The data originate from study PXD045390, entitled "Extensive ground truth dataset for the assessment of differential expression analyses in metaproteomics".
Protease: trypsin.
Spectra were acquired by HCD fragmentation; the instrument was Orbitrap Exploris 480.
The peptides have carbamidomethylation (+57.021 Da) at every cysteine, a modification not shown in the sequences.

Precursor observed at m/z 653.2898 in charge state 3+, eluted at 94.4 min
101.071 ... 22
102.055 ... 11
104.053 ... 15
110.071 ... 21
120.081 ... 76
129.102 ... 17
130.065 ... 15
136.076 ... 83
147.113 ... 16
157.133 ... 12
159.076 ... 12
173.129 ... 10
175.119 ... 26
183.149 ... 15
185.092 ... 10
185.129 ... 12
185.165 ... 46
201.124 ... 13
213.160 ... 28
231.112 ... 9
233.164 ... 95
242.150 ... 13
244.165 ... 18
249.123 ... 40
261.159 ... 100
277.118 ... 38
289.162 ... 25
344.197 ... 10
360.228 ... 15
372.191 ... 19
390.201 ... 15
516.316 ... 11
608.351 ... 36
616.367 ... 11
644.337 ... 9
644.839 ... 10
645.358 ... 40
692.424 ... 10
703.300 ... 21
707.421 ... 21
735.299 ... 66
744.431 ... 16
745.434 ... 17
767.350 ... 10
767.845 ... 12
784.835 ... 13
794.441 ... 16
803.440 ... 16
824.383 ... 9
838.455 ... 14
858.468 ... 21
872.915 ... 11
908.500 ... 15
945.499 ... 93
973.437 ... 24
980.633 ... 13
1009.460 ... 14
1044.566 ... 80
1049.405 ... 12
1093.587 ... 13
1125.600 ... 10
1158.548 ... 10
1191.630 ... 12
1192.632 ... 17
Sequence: EFIVPEGHYFM[Oxidation]MGDNR
Posterior probability: 0.55
Other candidates: EFIVPEGHYFMM[Oxidation]GDNR (confidence 0.30)
Fragment assignments (best match): 102.055 = a1; 104.053 = imm. M; 110.071 = imm. H; 120.081 = imm. F; 136.076 = imm. Y; 175.119 = y1; 231.112 = y4++; 249.123 = a2; 277.118 = b2; 289.162 = y2; 372.191 = b3-H2O; 390.201 = b3; 703.300 = y12-CH4SO++; 735.299 = y12++; 784.835 = y13++
Probable co-eluting peptide: IFVSNVEEVIR (2+), giving 261.159 = b2; 360.228 = b3; 516.316 = y4; 645.358 = y5; 858.468 = y7; 945.499 = y8; 1044.566 = y9; 1191.630 = y10